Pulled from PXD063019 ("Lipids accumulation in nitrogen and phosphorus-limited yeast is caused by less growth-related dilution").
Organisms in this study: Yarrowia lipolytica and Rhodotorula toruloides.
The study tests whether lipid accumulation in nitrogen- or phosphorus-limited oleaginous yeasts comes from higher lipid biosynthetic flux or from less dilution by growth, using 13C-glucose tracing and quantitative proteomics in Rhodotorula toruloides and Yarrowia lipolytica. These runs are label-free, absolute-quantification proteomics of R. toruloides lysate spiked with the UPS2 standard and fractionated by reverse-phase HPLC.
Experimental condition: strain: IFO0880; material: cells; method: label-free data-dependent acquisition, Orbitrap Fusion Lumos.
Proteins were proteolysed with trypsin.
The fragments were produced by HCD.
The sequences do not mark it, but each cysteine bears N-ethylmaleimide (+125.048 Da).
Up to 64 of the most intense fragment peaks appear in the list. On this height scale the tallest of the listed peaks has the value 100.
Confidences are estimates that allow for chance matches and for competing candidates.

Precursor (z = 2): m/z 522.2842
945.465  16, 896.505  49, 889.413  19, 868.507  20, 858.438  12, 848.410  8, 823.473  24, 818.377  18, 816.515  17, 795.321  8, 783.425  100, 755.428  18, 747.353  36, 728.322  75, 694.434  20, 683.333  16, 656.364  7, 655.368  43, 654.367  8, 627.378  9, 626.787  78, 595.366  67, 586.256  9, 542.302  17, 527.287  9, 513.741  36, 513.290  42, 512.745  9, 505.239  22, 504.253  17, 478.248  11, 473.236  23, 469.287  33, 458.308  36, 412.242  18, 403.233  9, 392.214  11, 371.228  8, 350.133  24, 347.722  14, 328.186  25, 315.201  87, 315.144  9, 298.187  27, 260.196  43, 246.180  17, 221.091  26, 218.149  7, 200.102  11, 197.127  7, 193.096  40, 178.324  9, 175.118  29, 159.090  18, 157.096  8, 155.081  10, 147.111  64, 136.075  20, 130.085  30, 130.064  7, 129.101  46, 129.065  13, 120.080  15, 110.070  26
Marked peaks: 175.118 y1; 458.308 y4; 595.366 y5; 298.187 y5 2+; 694.434 y6; 347.722 y6 2+; 823.473 y7; 412.242 y7 2+; 221.091 b2; 350.133 b3; 586.256 b5; 403.233 y7-H2O 2+; 193.096 a2; 110.070 immonium H; 136.075 immonium Y
Matches:
1) GYEVHGIIR (0.99)
Elemental formula: C47H74N14O13 | Theoretical neutral mass: 1042.5560 Da | Explained intensity: 24% | Cleavages seen: 5 of 8 | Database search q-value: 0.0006 | Order taken from the database: G1-Y2, G6-I8
Further peaks fit a co-eluting peptide: RVAAAWQLK (2+), giving 147.111 y1; 260.196 y2; 469.287 b5; 655.368 b6; 783.425 b7; 896.505 b8